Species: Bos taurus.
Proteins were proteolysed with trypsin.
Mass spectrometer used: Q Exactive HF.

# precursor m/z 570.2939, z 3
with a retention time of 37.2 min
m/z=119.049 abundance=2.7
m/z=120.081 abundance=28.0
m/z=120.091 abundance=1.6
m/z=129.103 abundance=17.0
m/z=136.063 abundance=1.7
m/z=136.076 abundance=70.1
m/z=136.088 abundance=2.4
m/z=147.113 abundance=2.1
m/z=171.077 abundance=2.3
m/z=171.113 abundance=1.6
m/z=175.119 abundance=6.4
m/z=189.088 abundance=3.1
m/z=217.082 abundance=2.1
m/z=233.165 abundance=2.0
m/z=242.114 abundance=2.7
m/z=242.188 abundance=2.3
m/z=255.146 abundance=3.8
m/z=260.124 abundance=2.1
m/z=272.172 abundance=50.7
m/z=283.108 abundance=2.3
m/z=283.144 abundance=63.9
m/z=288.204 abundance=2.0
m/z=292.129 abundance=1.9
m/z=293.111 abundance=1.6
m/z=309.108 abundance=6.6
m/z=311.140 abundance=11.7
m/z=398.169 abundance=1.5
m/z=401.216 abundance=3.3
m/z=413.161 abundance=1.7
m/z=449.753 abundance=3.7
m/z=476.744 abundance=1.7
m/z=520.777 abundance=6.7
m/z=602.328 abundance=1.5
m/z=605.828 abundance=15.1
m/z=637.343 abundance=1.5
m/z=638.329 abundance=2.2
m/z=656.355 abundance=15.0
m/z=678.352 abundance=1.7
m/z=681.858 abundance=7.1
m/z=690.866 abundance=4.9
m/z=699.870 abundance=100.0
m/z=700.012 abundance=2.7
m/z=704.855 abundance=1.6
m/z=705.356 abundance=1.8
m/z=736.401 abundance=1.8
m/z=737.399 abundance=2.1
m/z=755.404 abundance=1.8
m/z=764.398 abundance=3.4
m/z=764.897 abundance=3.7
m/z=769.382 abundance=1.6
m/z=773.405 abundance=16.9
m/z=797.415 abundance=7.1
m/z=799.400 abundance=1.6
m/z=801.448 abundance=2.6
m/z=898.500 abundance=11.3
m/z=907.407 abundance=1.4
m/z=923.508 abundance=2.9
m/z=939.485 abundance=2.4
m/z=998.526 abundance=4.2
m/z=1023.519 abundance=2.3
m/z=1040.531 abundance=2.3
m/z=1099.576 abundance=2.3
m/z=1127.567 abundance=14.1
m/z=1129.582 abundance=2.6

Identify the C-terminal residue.
Arginine, R.

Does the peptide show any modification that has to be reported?
No, nothing to report.

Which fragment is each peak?
| m/z | ion |
|---|---|
| 175.119 | y1+ |
| 272.172 | y2+ |
| 401.216 | y3+ |
| 797.415 | y7+ |
| 520.777 | y9++ |
| 605.828 | y11++ |
| 656.355 | y12++ |
| 699.870 | y13++ |
| 773.405 | y14++ |
| 311.140 | b2+ |
| 398.169 | b3+ |
| 255.146 | y2-NH3+ |
| 1023.519 | y9-NH3+ |
| 690.866 | y13-H2O++ |
| 764.398 | y14-H2O++ |
| 764.897 | y14-NH3++ |
| 283.144 | a2+ |
| 171.077 | internal-ST-H2O |
| 171.113 | internal-AV |
| 189.088 | internal-ST |
| 242.114 | internal-STA-H2O |
| 260.124 | internal-STA |
| 120.081 | imm F |
| 136.076 | imm Y |

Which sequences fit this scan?
YFSTAVSRPGLEEPR
Estimated probability: 0.99
Competing matches: n/a

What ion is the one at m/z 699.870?
m/z 699.870 corresponds to y13++, i.e. the last 13 residues (STAVSRPGLEEPR), charge 2+.

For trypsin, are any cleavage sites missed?
No site was missed.